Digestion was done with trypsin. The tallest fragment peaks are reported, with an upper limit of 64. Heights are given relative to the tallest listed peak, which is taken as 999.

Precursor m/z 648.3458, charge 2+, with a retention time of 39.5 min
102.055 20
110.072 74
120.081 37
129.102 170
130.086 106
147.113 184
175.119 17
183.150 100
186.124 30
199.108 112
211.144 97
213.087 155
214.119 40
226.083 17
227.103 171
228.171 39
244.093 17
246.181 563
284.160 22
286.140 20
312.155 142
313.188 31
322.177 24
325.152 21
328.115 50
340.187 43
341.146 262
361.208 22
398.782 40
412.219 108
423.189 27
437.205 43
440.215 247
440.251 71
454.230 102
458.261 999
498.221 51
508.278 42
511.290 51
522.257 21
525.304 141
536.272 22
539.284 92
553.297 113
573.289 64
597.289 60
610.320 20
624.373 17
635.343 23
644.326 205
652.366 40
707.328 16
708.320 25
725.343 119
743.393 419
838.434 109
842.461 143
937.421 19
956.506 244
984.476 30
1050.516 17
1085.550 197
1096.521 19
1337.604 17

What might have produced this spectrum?
LPENVVADPDVK - very strong

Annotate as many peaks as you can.
  147.113 y1 +K
  246.181 y2 +V
  361.208 y3 +D
  458.261 y4 +P
  573.289 y5 +D
  644.326 y6 +A
  743.393 y7 +V
  842.461 y8 +V
  956.506 y9 +N
  1085.550 y10 +E
  211.144 b2 +LP
  340.187 b3 +E
  454.230 b4 +N
  553.297 b5 +V
  652.366 b6 +V
  838.434 b8 +AD
  1050.516 b10 +PD
  129.102 y1-H2O
  130.086 y1-NH3
  228.171 y2-H2O
  440.251 y4-H2O
  322.177 b3-H2O
  437.205 b4-NH3
  536.272 b5-NH3
  635.343 b6-NH3
  183.150 a2
  525.304 a5
  624.373 a6
  186.124 int. NV-CO
  199.108 int. PE-CO
  213.087 int. DP
  214.119 int. NV
  226.083 int. EN-H2O
  227.103 int. PE
  244.093 int. EN
  286.140 int. VAD
  312.155 int. PDV
  313.188 int. NVV
  328.115 int. DPD
  341.146 int. PEN
  440.215 int. PENV
  539.284 int. PENVV
  610.320 int. PENVVA
  102.055 immonium E